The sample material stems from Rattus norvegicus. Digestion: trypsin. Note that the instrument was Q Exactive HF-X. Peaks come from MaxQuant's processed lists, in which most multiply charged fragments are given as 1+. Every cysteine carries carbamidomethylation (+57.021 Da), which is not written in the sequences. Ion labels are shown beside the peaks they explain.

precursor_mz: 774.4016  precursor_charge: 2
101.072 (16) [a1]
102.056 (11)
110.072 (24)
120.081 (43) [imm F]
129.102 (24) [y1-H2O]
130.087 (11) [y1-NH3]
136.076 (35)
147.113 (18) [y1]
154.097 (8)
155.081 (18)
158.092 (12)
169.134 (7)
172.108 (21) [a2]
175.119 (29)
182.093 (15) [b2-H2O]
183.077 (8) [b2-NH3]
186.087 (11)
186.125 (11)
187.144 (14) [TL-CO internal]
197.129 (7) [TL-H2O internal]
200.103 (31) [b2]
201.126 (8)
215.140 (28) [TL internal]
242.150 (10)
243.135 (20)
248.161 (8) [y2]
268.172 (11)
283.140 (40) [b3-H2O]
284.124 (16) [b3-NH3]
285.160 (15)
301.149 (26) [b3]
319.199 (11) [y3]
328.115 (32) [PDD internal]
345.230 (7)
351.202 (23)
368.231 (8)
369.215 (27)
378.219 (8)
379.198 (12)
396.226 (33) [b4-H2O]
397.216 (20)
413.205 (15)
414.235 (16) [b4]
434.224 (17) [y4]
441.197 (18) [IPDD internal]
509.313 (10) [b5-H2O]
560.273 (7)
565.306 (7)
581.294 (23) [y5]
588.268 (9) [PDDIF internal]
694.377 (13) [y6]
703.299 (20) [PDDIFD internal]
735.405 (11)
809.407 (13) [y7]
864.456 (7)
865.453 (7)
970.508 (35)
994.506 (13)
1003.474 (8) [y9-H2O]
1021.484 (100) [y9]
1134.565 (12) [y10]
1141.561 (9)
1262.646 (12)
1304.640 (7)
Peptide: QATLIPDDIFDATK
Confidence: 0.99
Modifications: none
Precursor mass error: +0.5 ppm
Bonds covered: 11 of 13
Protein match: Leucine rich repeat containing 40 (Lrrc40, A0A8I6GL58)
Protein positions: 410-423
Neutral mass: 1546.789 Da